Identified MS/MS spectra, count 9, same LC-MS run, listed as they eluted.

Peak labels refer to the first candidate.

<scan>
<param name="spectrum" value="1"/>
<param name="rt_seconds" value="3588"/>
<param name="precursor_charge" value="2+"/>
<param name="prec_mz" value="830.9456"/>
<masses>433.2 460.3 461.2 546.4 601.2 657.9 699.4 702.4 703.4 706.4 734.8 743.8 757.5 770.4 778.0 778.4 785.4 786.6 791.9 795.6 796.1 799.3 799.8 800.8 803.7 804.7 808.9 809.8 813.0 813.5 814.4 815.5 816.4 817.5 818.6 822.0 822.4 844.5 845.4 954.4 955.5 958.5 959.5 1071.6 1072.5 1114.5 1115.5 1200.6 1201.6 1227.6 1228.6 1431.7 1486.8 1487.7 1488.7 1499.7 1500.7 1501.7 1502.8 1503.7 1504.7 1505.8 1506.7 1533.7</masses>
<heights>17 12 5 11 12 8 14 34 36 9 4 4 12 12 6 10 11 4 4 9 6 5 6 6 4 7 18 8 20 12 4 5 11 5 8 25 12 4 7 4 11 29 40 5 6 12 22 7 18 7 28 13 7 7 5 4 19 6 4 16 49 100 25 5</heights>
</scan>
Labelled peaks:
y4: 460.3
y6 +LE: 702.4
y8 +HD: 954.4
y9 +C(cam): 1114.5
y10 +I: 1227.6
b1 +(tmtpro)-Q: 433.2
b2 +I: 546.4
b3 +C(cam): 706.4
b5 +HD: 958.5
b6 +L: 1071.6
b7 +E: 1200.6
a4: 815.5
Interpretation: (tmtpro)-QIC(cam)HDLELTAR selected as M+1 (99%)
Mods: a TMTpro tag on the N-terminus and carbamidomethylation on C3
Monoisotopic mass: 1658.8735 Da
Backbone bonds with an ion: 6 of 10
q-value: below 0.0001

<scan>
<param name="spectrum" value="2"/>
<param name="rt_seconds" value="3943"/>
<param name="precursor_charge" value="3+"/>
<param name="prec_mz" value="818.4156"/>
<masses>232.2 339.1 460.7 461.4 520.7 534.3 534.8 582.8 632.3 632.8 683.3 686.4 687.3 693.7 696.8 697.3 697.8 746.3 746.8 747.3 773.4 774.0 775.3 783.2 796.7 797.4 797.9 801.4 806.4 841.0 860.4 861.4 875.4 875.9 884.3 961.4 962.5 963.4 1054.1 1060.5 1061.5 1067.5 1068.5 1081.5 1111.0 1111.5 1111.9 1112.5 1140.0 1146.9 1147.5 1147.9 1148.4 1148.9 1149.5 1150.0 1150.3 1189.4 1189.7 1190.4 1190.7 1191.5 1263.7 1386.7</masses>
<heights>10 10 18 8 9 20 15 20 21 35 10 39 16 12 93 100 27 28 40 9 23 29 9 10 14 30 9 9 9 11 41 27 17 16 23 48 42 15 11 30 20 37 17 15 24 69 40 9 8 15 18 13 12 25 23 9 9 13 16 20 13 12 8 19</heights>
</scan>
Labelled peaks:
y2 +GR: 232.2
y6: 686.4
y7 +S: 773.4
y8 +S: 860.4
y9 +T: 961.4
y10 +V: 1060.5
y11 +E: 1189.4
b1 +(tmtpro)-R: 461.4
b3(2+) +TD: 339.1
b6(2+) +GGE: 460.7
b7 +F: 1067.5
b8(2+) +P: 582.8
b9 +V: 1263.7
b9(2+): 632.8
b10(2+) +E: 697.3
b11(2+) +V: 746.8
b12(2+) +T: 797.4
b18(2+): 1111.5
b19(2+) +G: 1140.0
b7(2+) or a2: 534.3
y6 isotope: 687.3
y8 isotope: 861.4
y10 isotope: 1061.5
b7 isotope: 1068.5
Interpretation: (tmtpro)-RTDGGEFPVEVTSSPLEDGR selected as M+1 (99%)
Mods: a TMTpro tag on the N-terminus
Monoisotopic mass: 2451.2202 Da
Backbone bonds with an ion: 13 of 19
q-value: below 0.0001

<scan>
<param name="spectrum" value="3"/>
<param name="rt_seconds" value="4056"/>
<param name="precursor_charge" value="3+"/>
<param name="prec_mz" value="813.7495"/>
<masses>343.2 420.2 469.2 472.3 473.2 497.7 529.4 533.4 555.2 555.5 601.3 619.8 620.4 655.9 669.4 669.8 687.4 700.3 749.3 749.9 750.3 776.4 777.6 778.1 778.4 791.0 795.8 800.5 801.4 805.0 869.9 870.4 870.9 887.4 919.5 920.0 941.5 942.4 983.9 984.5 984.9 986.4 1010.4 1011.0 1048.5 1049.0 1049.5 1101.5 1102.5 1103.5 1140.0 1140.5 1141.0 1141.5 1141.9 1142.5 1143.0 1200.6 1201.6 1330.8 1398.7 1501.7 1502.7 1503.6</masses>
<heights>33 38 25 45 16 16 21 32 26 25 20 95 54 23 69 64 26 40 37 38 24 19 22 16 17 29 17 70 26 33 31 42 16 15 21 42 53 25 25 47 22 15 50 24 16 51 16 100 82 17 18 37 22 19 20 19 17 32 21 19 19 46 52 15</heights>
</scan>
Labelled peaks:
y3 +PAR: 343.2
y4 +E: 472.3
y5 +E: 601.3
y6 +V: 700.3
y9 +GAL: 941.5
y10 +C(cam): 1101.5
y11 +V: 1200.6
y14 +GDE: 1501.7
y19(2+): 1010.4
b1 +(tmtpro)-D: 420.2
b2 +L: 533.4
b4 +PG: 687.4
b5 +I: 800.5
b6(2+) +H: 469.2
b7(2+) +G: 497.7
b8(2+) +D: 555.2
b9(2+) +E: 619.8
b10(2+) +V: 669.8
b11(2+) +C(cam): 749.9
b12(2+) +G: 778.1
b14(2+) +AL: 870.4
b16(2+) +VE: 983.9
b17(2+) +E: 1049.0
b15(2+) or b6-H2O: 919.5
y4 isotope: 473.2
b5 isotope: 801.4
y9 isotope: 942.4
y10 isotope: 1102.5
y11 isotope: 1201.6
y14 isotope: 1502.7
Interpretation: (tmtpro)-DLPGIHGDEVC(cam)GALVEEPAR selected as M+1 (99%)
Mods: a TMTpro tag on the N-terminus and carbamidomethylation on C11
Monoisotopic mass: 2437.2232 Da
Backbone bonds with an ion: 15 of 19
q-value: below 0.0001

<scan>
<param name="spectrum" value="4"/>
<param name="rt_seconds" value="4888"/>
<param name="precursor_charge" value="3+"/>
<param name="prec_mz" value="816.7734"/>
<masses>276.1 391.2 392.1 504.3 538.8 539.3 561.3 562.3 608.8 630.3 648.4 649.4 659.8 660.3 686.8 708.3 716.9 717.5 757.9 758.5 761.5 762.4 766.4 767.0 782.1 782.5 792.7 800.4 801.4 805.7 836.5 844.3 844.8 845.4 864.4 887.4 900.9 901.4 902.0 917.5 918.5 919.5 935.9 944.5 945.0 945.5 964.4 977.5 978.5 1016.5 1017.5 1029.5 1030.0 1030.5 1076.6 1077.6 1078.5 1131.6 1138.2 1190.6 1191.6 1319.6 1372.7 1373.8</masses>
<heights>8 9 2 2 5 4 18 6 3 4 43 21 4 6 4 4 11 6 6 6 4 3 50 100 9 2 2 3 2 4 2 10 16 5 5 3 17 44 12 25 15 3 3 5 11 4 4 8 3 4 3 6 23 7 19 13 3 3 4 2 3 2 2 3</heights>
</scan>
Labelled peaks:
y2 +TR: 276.1
y3 +D: 391.2
y4 +I: 504.3
y5 +G: 561.3
y6 +S: 648.4
y7 +I: 761.5
y9 +VG: 917.5
y10 +V: 1016.5
y13 +NQN: 1372.7
y13(2+): 686.8
b5: 864.4
b6 +L: 977.5
b7 +V: 1076.6
b8 +N: 1190.6
b10(2+) +QN: 716.9
b11(2+) +V: 766.4
b13(2+) +VG: 844.8
b14(2+) +I: 901.4
b15(2+) +S: 945.0
b17(2+) +GI: 1030.0
y8-H2O: 800.4
y5 isotope: 562.3
y6 isotope: 649.4
y7 isotope: 762.4
y9 isotope: 918.5
b6 isotope: 978.5
y10 isotope: 1017.5
b7 isotope: 1077.6
Interpretation: (tmtpro)-SLDDELVNQNVVGISGIDTR (90%)
Mods: a TMTpro tag on the N-terminus
Monoisotopic mass: 2447.2828 Da
Backbone bonds with an ion: 12 of 19
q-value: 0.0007

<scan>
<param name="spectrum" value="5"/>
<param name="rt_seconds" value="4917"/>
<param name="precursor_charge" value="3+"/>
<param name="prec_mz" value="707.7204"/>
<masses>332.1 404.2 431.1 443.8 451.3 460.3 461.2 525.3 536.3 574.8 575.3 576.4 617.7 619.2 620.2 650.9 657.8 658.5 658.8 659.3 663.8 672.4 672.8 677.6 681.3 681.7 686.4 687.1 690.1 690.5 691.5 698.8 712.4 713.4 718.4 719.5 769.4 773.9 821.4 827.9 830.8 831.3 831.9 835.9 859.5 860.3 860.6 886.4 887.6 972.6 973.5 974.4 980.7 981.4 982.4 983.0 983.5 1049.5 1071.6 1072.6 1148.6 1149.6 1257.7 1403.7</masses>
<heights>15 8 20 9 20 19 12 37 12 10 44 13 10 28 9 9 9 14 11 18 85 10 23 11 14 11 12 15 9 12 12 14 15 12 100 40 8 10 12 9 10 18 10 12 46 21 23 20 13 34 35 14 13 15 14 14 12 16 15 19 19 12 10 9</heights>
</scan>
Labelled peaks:
y4: 460.3
y5 +D: 575.3
y6 +H: 712.4
y7 +F: 859.5
y8 +I: 972.6
y9 +V: 1071.6
y9(2+): 536.3
y10(2+) +Y: 617.7
b3 +(tmtpro)-EQG: 619.2
b4 +V: 718.4
b6 +PA: 886.4
b7 +Y: 1049.5
b7(2+): 525.3
b8 +V: 1148.6
b8(2+): 574.8
b11(2+) +IFH: 773.9
b15(2+): 973.5
y5 isotope: 576.4
b3 isotope: 620.2
b4 isotope: 719.5
b6 isotope: 887.6
b8 isotope: 1149.6
Interpretation: (tmtpro)-EQGVPAYVIFHDATLR selected as M+1 (99%)
Mods: a TMTpro tag on the N-terminus
Monoisotopic mass: 2119.1387 Da
Backbone bonds with an ion: 10 of 15
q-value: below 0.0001

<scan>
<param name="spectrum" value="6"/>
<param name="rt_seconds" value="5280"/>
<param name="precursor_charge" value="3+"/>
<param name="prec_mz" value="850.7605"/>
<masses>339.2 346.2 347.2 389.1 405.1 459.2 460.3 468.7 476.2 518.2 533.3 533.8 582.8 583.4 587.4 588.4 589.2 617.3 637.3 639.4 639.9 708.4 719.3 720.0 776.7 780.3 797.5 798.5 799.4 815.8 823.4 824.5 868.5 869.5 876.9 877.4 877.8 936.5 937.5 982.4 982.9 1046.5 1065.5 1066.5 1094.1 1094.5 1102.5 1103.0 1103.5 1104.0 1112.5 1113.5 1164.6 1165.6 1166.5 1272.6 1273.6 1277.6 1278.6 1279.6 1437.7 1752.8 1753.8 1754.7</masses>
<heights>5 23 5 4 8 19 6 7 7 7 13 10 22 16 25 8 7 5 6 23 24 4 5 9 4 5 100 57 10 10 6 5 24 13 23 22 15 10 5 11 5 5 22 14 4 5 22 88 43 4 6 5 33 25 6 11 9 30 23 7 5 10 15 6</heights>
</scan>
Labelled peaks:
y3 +GNR: 346.2
y4 +I: 459.2
y5 +Q: 587.4
y7 +PI: 797.5
y8 +A: 868.5
y10 +DE: 1112.5
y11 +C(cam): 1272.6
b4: 637.3
b5 +A: 708.4
b6 +D: 823.4
b7 +L: 936.5
b7(2+): 468.7
b8 +E: 1065.5
b8(2+): 533.3
b9 +V: 1164.6
b9(2+): 582.8
b10 +L: 1277.6
b10(2+): 639.4
b11 +C(cam): 1437.7
b11(2+): 719.3
b12(2+) +D: 776.7
b14 +EA: 1752.8
b14(2+): 876.9
b16(2+) +PI: 982.4
b17(2+) +Q: 1046.5
b18(2+) +I: 1103.0
y4 isotope: 460.3
y5 isotope: 588.4
y7 isotope: 798.5
y8 isotope: 869.5
b7 isotope: 937.5
b8 isotope: 1066.5
y10 isotope: 1113.5
b9 isotope: 1165.6
y11 isotope: 1273.6
b10 isotope: 1278.6
Interpretation: (tmtpro)-GGSMADLEVLC(cam)DEAPIQIGNR selected as M+1 (99%)
Mods: a TMTpro tag on the N-terminus and carbamidomethylation on C11
Monoisotopic mass: 2548.2586 Da
Backbone bonds with an ion: 14 of 20
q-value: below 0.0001

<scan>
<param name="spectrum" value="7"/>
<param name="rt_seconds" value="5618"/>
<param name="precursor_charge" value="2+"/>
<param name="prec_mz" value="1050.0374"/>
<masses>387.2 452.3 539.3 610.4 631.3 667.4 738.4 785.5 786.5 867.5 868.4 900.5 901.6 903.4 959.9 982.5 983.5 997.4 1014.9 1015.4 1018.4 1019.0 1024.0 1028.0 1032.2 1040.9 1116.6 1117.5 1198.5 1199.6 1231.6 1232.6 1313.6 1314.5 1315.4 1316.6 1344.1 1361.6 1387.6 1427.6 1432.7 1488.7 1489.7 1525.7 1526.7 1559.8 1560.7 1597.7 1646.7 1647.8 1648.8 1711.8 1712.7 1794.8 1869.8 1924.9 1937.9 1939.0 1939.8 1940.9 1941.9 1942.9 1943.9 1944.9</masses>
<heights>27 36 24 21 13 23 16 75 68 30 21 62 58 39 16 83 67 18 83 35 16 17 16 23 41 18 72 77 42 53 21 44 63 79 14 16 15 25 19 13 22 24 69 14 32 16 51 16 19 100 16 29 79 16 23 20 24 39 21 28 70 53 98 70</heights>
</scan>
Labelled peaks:
y3 +VLR: 387.2
y7: 785.5
y8 +D: 900.5
y9 +D: 1015.4
y10 +T: 1116.6
y11 +D: 1231.6
y14 +GAE: 1488.7
y15 +A: 1559.8
y16 +S: 1646.7
b1 +(tmtpro)-F: 452.3
b2 +S: 539.3
b3 +A: 610.4
b4 +G: 667.4
b5 +A: 738.4
b6 +E: 867.5
b7 +D: 982.5
b9 +TD: 1198.5
b10 +D: 1313.6
b12 +LV: 1525.7
b14 +AD: 1711.8
b6 isotope: 868.4
b7 isotope: 983.5
Interpretation: (tmtpro)-FSAGAEDTDDLVADVLR selected as M+1 (99%)
Mods: a TMTpro tag on the N-terminus
Monoisotopic mass: 2097.0551 Da
Backbone bonds with an ion: 12 of 16
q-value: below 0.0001

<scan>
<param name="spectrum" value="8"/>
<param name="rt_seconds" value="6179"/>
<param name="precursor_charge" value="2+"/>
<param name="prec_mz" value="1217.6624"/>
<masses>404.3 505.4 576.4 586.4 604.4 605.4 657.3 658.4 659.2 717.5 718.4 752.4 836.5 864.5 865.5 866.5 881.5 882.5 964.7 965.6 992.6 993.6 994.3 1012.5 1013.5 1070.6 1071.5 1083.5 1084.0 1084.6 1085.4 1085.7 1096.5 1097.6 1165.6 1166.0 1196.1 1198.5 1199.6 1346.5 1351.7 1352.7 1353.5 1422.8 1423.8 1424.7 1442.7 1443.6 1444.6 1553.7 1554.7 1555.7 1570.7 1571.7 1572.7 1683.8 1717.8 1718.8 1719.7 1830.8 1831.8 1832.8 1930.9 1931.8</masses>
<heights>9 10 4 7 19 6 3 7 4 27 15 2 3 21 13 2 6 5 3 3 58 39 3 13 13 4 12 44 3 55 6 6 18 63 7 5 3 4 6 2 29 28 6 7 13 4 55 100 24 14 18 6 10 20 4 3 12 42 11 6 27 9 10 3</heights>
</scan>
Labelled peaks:
y6: 752.4
y8 +PY: 1012.5
y9 +A: 1083.5
y10 +D: 1198.5
y12 +PF: 1442.7
y13 +Q: 1570.7
y14 +F: 1717.8
y15 +L: 1830.8
b1 +(tmtpro)-V: 404.3
b2 +T: 505.4
b3 +V: 604.4
b4 +L: 717.5
b5 +F: 864.5
b6 +Q: 992.6
b9 +PFD: 1351.7
b10 +A: 1422.8
y13-NH3: 1553.7
b3-H2O: 586.4
b7-H2O: 1071.5
a3: 576.4
a5: 836.5
a6: 964.7
b3 isotope: 605.4
b4 isotope: 718.4
b5 isotope: 865.5
b6 isotope: 993.6
b9 isotope: 1352.7
Interpretation: (tmtpro)-VTVLFQPFDAPYTYAEIR (90%)
Mods: a TMTpro tag on the N-terminus
Monoisotopic mass: 2433.2905 Da
Backbone bonds with an ion: 10 of 17
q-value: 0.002

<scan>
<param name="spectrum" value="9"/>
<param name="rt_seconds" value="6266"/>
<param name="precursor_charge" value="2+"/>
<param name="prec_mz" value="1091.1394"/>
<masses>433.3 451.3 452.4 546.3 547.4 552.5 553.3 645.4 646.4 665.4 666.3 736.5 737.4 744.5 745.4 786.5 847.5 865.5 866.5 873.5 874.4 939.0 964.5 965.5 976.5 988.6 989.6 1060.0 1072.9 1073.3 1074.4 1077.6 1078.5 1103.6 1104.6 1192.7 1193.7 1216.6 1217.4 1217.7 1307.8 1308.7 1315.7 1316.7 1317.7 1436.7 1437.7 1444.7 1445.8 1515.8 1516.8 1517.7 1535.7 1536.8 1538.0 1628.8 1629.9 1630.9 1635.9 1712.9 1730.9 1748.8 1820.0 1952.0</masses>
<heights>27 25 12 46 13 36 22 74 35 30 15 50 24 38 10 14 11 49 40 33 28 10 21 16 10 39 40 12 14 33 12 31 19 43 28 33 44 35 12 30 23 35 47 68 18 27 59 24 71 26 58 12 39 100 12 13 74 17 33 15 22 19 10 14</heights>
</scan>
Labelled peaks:
y1 +K(tmtpro): 451.3
y2 +T: 552.5
y3 +L: 665.4
y4 +A: 736.5
y5 +E: 865.5
y6 +V: 964.5
y7 +L: 1077.6
y8 +D: 1192.7
y9 +D: 1307.8
y10 +E: 1436.7
y11 +V: 1535.7
b3 +(tmtpro)-GAL: 546.3
b4 +V: 645.4
b5 +V: 744.5
b6 +E: 873.5
b7 +D: 988.6
b8 +D: 1103.6
b9 +L: 1216.6
b10 +V: 1315.7
b11 +E: 1444.7
b12 +A: 1515.8
b13 +L: 1628.8
y5-H2O: 847.5
y13-NH3: 1730.9
b2 or y1-H2O: 433.3
b3 isotope: 547.4
b4 isotope: 646.4
y3 isotope: 666.3
y4 isotope: 737.4
b5 isotope: 745.4
y6 isotope: 965.5
y7 isotope: 1078.5
b8 isotope: 1104.6
Interpretation: (tmtpro)-GALVVEDDLVEALTK(tmtpro) selected as M+1 (99%)
Mods: a TMTpro tag on the N-terminus and a TMTpro tag on K15
Monoisotopic mass: 2179.2597 Da
Backbone bonds with an ion: 12 of 14
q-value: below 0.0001

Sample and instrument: Species: Streptomyces formicae. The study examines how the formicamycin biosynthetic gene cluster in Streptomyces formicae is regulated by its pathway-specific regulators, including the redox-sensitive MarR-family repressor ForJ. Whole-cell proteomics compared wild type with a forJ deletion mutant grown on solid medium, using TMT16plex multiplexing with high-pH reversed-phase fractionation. Sample details: material: whole-cell biomass; medium: SFM agar; time: 5 days growth. The digestion used trypsin. Instrument: Orbitrap Eclipse, CID. Fragment masses are of low resolution, good to about 0.5 m/z.